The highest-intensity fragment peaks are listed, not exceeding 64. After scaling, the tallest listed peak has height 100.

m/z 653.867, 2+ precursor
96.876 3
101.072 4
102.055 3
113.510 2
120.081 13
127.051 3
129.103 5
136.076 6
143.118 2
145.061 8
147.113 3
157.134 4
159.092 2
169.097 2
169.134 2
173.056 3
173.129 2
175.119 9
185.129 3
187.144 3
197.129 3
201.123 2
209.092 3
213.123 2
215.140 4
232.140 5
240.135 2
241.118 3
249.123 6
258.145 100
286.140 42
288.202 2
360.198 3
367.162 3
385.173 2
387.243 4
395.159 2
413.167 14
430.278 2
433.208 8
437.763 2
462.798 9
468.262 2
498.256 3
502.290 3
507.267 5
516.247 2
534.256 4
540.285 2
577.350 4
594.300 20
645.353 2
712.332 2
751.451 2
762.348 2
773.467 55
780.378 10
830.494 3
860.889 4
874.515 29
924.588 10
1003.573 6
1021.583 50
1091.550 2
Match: (+57.02)-DLFTPVFAIAR (confidence 0.55) / D(+57.02)LFTPVFAIAR (confidence 0.30) / other (confidence 0.15)
Assignments, taking the likeliest candidate: a2 at 258.145; y7 at 773.467; y9 at 1021.583; b2 at 286.140; y8 at 874.515; Imm-F at 120.081; y1 at 175.119; b3 at 433.208; a1 at 145.061; int. FT at 249.123; y9-H2O at 1003.573; int. AI-CO at 157.134; b4 at 534.256; y5 at 577.350; int. AI at 185.129; y9-H2O^2+ at 502.290; int. PV at 197.129; b1 at 173.056; b4-H2O at 516.247; y4 at 430.278; precursor-NH3^2+ at 645.353; int. PV-CO at 169.134; y8^2+ at 437.763

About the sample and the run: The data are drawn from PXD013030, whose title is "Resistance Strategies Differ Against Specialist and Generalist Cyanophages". The sample: organism: Synechococcus; treatment: cyanophage infection. Proteins were subjected to digestion with trypsin. Mass spectrometer: Q Exactive. Fragmentation method: HCD.